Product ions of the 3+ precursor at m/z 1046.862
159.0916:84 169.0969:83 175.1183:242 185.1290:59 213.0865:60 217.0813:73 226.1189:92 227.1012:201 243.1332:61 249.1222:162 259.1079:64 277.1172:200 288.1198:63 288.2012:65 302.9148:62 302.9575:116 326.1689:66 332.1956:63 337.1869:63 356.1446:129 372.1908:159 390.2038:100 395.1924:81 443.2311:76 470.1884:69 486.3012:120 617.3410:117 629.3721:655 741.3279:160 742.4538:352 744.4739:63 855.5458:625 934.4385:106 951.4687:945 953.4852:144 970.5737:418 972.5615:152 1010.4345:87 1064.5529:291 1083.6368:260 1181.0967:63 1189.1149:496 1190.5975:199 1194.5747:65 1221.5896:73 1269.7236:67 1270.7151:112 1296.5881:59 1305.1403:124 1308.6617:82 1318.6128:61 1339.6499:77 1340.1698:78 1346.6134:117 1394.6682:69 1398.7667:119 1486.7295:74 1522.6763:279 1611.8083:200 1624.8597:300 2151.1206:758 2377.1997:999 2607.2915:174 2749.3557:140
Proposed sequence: EFLAATEPEPAPAPAPEEWLDILGNGLLR with a sodium ion in place of a proton (+21.982 Da) (unlocalised), probability 0.90
Source protein: peptidylprolyl isomerase (Fkbp8, G3H495); Position in protein: 67-95; Protein's organism: Cricetulus griseus; Neutral mass: 3137.564 Da
Fragment ions:
159.09  imm. W
169.10  int PA
175.12  y1
185.13  int LA
227.10  int EP
249.12  a2
259.11  b2-H2O
277.12  b2
288.20  y2
332.20  int FLA
337.19  int PAPA
356.14  int PEE
372.19  b3-H2O
390.20  b3
395.19  int PAPE
443.23  b4-H2O
629.37  y6
742.45  y7
855.55  y8
970.57  y9
1010.43  b9
1083.64  y10
1189.11  y22(2+)
1269.72  y11
1318.61  a13
1339.65  y25(2+)
1346.61  b13
1398.77  y12
1624.86  y14
2377.20  y22
2607.29  y24
2749.36  y26

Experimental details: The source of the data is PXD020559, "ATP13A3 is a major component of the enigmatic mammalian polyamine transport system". The material is from Cricetulus griseus. Sample details: strain: CHO cells; material: cells; extract: membrane fraction. The sample was digested using trypsin. Acquired on Q Exactive HF. The software merged each recognised isotope cluster into one peak at charge 1.